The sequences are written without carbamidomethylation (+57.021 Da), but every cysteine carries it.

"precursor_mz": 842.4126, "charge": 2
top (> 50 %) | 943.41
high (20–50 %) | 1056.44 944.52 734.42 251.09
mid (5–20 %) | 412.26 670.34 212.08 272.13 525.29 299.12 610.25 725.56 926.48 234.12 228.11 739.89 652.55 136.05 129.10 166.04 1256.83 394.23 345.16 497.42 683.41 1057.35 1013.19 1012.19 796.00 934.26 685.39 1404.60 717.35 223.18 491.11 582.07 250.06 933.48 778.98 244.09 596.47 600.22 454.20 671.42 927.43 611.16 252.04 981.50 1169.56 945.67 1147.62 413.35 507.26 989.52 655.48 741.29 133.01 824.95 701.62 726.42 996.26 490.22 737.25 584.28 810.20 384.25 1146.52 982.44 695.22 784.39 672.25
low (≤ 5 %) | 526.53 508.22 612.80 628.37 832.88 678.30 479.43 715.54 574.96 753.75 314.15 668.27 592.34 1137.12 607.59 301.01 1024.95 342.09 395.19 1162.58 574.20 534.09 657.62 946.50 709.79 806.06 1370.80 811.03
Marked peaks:
- y8, 943.41
- y9, 1056.44
- y8 iso1, 944.52
- y13^2+, 734.42
- b6-H2O, 610.25
- y13-H2O^2+, 725.56
- y8-NH3, 926.48
- y1-H2O, 129.10
- y11, 1256.83
- y9 iso1, 1057.35
- y6, 717.35
- y2-NH3, 244.09
- a6, 600.22
- y8-NH3 iso1, 927.43
- y10, 1169.56
- b7, 741.29
- y4, 490.22
- b6, 628.37
- b3, 314.15
- y12, 1370.80
Sequences that fit:
1. SEPNSLLPENLNDNK: 99%
Modified residues: none
Intensity explained: 36%
Backbone bonds with an ion: 8 of 14
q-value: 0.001
Residues the ladder does not order: S1-E2, P8-E9, N10-L11, N12-K15

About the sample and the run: Enzymatic digestion was performed using trypsin. The instrument in this experiment was Orbitrap Fusion; ions were fragmented by HCD. Fragments were measured at unit resolution, so match them within 0.5 m/z.